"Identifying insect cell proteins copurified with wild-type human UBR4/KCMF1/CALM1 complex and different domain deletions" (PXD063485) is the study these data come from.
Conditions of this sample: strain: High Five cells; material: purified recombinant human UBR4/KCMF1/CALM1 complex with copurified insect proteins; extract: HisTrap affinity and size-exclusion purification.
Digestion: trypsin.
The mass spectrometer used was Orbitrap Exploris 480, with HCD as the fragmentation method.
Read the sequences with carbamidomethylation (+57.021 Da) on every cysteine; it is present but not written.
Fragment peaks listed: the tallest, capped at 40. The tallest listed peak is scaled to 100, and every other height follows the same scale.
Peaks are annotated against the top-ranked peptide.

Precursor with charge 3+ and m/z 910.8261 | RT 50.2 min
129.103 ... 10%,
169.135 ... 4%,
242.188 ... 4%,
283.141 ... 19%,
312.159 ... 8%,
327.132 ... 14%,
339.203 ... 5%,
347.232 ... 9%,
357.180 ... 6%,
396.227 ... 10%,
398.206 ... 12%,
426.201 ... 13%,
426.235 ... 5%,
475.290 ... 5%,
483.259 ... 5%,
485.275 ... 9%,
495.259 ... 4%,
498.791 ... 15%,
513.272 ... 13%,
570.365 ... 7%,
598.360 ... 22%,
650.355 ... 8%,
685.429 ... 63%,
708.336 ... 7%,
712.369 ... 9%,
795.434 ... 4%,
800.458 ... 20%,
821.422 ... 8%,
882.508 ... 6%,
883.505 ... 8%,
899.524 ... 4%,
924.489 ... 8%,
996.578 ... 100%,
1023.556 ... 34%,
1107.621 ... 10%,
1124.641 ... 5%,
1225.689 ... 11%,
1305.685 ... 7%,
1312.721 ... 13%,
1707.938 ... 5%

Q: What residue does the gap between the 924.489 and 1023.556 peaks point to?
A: The observed gap, 99.067, agrees with the residue mass of valine (V), 99.068.

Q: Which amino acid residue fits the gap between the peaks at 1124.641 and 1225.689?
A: With a residue mass of 101.048, threonine (T) matches the gap of 101.048.

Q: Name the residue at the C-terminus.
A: Lysine (K)

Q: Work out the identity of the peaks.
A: y1-H2O 129.103 | b2 242.188 | int PAN 283.141 | int VPD 312.159 | int PDN 327.132 | b6-H2O++ 339.203 | y3 347.232 | int QEV 357.180 | int PANL 396.227 | int VPDN 426.201 | int TQPV 426.235 | y4 475.290 | int PANLS 483.259 | int KQEV 485.275 | y9++ 498.791 | y5-H2O 570.365 | b5 598.360 | int PVDPLQ 650.355 | y6 685.429 | y7 800.458 | y8-NH3 882.508 | y8 899.524 | b8 924.489 | y9 996.578 | b9 1023.556 | y10-NH3 1107.621 | y10 1124.641 | y11 1225.689 | b12 1305.685 | y12 1312.721 | y16 1707.938

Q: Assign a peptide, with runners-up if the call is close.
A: IKQEVPDNVPANLSTQPVDPLQSLK (very strong)

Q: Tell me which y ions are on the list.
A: y3, y4, y6, y7, y8, y9, y10, y11, y12 and y16.

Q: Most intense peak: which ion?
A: The identity of the m/z 996.578 peak is y9: the last 9 residues (PVDPLQSLK), charge 1+.